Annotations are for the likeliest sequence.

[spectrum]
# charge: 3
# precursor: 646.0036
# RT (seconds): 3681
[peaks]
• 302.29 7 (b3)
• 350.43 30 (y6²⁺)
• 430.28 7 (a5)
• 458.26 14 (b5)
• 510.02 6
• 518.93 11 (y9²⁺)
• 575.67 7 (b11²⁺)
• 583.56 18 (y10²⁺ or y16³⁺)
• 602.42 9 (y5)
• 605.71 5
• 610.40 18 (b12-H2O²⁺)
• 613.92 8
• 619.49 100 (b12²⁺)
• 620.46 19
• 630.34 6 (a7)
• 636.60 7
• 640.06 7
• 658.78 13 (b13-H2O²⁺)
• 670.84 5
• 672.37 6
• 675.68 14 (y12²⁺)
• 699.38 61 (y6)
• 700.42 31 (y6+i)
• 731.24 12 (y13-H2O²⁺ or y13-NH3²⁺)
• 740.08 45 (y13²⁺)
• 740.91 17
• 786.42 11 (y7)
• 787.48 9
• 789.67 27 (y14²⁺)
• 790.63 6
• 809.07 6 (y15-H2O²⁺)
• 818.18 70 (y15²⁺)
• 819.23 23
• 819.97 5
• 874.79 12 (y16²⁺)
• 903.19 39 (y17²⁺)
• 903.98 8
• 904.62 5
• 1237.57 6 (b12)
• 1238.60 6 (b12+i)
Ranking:
1. MGLGVEALEHLSPGEQLR (99%)
Formula: C83H138N24O27S
Monoisotopic mass: 1934.9884 Da
Backbone bonds with an ion: 10 of 17
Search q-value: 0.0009
Protein match: Androgen receptor (AR, P10275)
Protein positions: 247-264
Organism: Homo sapiens
Stretches of unproven order: A7-E9, H10-L11, G14-R18

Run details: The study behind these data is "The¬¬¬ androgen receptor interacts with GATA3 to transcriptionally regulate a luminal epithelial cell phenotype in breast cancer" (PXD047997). Material from Homo sapiens was analysed. Conditions of this sample: material: breast cancer cell line chromatin; extract: chromatin immunoprecipitation (RIME). Protease used: trypsin. Spectra from LTQ Orbitrap Velos, fragmentation method CID. Fragments were measured at unit resolution, so match them within 0.5 m/z.